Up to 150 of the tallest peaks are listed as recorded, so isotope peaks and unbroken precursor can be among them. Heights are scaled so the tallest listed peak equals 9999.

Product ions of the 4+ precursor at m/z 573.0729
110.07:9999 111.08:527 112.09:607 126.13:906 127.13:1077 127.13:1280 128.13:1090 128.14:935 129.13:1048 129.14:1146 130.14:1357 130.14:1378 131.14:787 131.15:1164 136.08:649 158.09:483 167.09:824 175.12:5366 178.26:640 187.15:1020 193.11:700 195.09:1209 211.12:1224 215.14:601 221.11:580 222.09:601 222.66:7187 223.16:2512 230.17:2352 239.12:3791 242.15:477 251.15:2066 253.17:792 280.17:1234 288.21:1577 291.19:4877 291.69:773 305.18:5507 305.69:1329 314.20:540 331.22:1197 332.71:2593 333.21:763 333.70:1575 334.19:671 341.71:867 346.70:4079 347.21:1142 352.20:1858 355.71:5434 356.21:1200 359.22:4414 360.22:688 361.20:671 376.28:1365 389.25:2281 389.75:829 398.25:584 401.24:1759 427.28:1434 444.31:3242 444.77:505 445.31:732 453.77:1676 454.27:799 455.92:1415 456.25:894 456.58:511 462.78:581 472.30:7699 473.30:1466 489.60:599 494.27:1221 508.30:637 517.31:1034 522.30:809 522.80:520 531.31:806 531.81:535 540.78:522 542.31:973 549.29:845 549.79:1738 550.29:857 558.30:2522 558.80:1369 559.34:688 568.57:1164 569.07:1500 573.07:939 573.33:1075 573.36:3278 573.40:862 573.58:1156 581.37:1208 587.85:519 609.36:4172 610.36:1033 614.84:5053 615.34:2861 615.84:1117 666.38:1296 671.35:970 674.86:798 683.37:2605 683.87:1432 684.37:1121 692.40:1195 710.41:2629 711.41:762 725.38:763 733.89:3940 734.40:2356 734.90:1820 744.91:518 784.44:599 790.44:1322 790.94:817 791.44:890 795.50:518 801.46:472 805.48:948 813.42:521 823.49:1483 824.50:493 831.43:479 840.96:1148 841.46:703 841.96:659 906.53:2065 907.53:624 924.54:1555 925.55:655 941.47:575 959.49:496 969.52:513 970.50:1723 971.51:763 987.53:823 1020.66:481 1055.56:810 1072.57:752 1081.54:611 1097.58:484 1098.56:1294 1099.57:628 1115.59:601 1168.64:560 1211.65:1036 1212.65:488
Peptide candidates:
1. [TMT6plex]-ELHTITHLQGELEDLRR (prob. 99%)
PTMs: a TMT 6/10/11-plex tag on the N-terminus
Calculated monoisotopic mass: 2288.2440 Da
Precursor mass error: +8.1 ppm
Matched intensity: 81%
Backbone bonds with an ion: 14 of 16
From protein: DNA repair protein RecN (Dhaf_3483, B8FQ40)
Location: 334-350
Organism: Desulfitobacterium hafniense
Neutral mass: 2288.262 Da
Residues whose order the peaks leave open: G10-E11, L12-E13
Peak assignments: 110.07 imm. H | 472.30 b2 | 222.66 y3++ | 305.18 b3++ | 355.71 b4++ | 175.12 y1 | 614.84 y10++ | 359.22 b1 | 609.36 b3 | 346.70 b4-H2O++ | 733.89 y12++ | 239.12 int HT | 444.31 y3 | 615.34 y10++ isotope | 710.41 b4 | 683.37 y11++ | 558.30 y9++ | 223.16 int LH-CO | 734.40 y12++ isotope | 230.17 tag ion | 251.15 int LH | 906.53 b6-H2O | 352.20 int LHT | 734.90 y12++ 2nd isotope | 401.24 y6++ | 549.79 y9-NH3++ | 970.50 y8-NH3 | 453.77 b6-H2O++ | 924.54 b6 | 823.49 b5 | 473.30 b2 isotope | 427.28 y3-NH3 | 683.87 y11++ isotope | 455.92 y11+++ | 130.14 tag reporter | 558.80 y9++ isotope | 130.14 tag reporter | 305.69 b3++ isotope | 790.44 y13++ | 1098.56 y9-NH3 | 127.13 tag reporter | 280.17 y4++ | 211.12 int HT-CO | 494.27 y8++ | 581.37 a3 | 356.21 b4++ isotope | 331.22 y2 | 692.40 b4-H2O | 131.15 tag reporter | 568.57 prec-H2O++++ | 840.96 y14++ | 129.14 tag reporter | 347.21 b4-H2O++ isotope | 684.37 y11++ 2nd isotope | 615.84 y10++ 2nd isotope | 128.13 tag reporter | 127.13 tag reporter | 129.13 tag reporter | 1211.65 y10-NH3 | 610.36 b3 isotope | 187.15 int TI-CO | 542.31 y4-NH3 | 671.35 y5-NH3 | 805.48 b5-H2O | 573.07 prec++++ | 128.14 tag reporter | 126.13 tag reporter | 456.25 y11+++ isotope | 791.44 y13++ 2nd isotope | 550.29 y9-NH3++ isotope | 549.29 y9-H2O++ | 987.53 y8 | 790.94 y13++ isotope | 522.30 b7-H2O++ | 531.31 b7++ | 454.27 b6-H2O++ isotope | 674.86 y11-NH3++ | 131.14 tag reporter | 725.38 y12-NH3++ | 971.51 y8-NH3 isotope | 711.41 b4 isotope | 445.31 y3 isotope | 841.46 y14++ isotope | 360.22 b1 isotope | 559.34 y4 | 334.19 int LHT-H2O | 841.96 y14++ 2nd isotope | 925.55 b6 isotope | 1099.57 y9-NH3 isotope | 907.53 b6-H2O isotope | 112.09 imm. R-NH3 | 215.14 int TI | 1115.59 y9 | 489.60 y12+++ | 784.44 y6-NH3 | 462.78 b6++ | 221.11 int HT-H2O | 314.20 y2-NH3 | 531.81 b7++ isotope | 111.08 imm. H isotope | 522.80 b7-H2O++ isotope | 587.85 b8++ | 744.91 b11++ | 795.50 a5 | 969.52 y8-H2O | 456.58 y11+++ 2nd isotope | 824.50 b5 isotope | 1212.65 y10-NH3 isotope | 1097.58 y9-H2O | 158.09 y1-NH3 | 242.15 int LQ | 801.46 y6

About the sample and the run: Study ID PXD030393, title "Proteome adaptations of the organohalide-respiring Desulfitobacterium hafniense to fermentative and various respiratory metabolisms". Species of origin: Desulfitobacterium hafniense DCB-2. Sample conditions: strain: DCB-2; material: cells; extract: OFF-Gel peptide fraction; fraction: 05. The digesting enzyme was trypsin. Fragment spectra were generated by HCD and measured on Orbitrap Fusion Lumos.